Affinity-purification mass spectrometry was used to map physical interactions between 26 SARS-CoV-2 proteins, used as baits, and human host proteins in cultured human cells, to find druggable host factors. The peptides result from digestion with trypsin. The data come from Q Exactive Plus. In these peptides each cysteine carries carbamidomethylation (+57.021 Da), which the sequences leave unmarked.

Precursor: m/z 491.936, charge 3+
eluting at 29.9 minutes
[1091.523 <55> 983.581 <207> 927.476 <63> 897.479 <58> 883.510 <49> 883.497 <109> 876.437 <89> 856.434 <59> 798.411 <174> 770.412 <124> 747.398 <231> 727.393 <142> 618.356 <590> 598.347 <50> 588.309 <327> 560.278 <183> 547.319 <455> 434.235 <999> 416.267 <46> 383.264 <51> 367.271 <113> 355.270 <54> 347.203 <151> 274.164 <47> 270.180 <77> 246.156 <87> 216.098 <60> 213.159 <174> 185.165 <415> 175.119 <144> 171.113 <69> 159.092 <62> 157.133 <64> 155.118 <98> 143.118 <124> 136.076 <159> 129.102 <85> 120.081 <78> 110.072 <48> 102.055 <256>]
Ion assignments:
175.119: y1
246.156: y2
347.203: y3
434.235: y4
547.319: y5
274.164: y5^2
618.356: y6
747.398: y7
876.437: y8
1091.523: y10
213.159: b2
270.180: b3
383.264: b4
727.393: b7
856.434: b8
927.476: b9
185.165: a2
355.270: a4
143.118: int IG-CO
171.113: int IG
216.098: int TN
102.055: immonium E
Candidates, best first:
1) VIGITNEEAISTAR, 0.99
Mods: none | Formula: C62H108N18O23 | Calculated monoisotopic mass: 1472.7835 Da | Intensity explained: 68% | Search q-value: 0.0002 | Observed mass: 1472.786 Da